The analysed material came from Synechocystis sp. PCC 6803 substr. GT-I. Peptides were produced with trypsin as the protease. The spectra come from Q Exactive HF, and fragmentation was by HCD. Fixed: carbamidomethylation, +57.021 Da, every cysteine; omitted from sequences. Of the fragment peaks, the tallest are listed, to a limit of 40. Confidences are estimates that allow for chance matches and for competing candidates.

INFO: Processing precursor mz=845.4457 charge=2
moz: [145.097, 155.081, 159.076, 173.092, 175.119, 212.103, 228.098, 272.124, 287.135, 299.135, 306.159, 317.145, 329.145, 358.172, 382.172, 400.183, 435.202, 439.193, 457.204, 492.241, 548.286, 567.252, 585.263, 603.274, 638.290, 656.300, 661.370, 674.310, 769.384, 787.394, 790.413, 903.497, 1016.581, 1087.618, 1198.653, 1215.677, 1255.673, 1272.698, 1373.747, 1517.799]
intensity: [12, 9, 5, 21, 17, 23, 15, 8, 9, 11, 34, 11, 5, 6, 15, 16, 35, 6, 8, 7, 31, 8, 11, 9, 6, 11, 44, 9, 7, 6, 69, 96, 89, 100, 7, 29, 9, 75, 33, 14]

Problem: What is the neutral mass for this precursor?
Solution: It comes to 1688.877 Da, via (m/z − 1.00728) × 2.

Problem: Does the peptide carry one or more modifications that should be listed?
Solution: None.

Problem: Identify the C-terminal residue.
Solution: R (arginine).

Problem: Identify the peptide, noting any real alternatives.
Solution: ATGSTGQALLELLEMR
Match confidence: very high

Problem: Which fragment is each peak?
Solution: 145.097 [a2], 155.081 [b2-H2O], 159.076 [int TG], 173.092 [b2], 175.119 [y1], 212.103 [b3-H2O], 287.135 [int TGQ], 299.135 [b4-H2O], 306.159 [y2], 317.145 [b4], 358.172 [int TGQA], 400.183 [b5-H2O], 435.202 [y3], 457.204 [b6-H2O], 548.286 [y4], 585.263 [b7-H2O], 603.274 [b7], 656.300 [b8-H2O], 661.370 [y5], 674.310 [b8], 769.384 [b9-H2O], 787.394 [b9], 790.413 [y6], 903.497 [y7], 1016.581 [y8], 1087.618 [y9], 1198.653 [y10-NH3], 1215.677 [y10], 1272.698 [y11], 1373.747 [y12], 1517.799 [y14]

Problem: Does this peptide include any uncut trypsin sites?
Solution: None present.

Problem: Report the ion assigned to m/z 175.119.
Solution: The peak at m/z 175.119 comes from y1, that is, the last residue (R), charge 1+.

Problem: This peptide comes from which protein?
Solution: Small ribosomal subunit protein uS4 (rpsD, P48939), residues 76 to 91.

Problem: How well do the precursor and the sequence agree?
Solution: From the calculated m/z, 845.4456, an error of +0.1 ppm follows.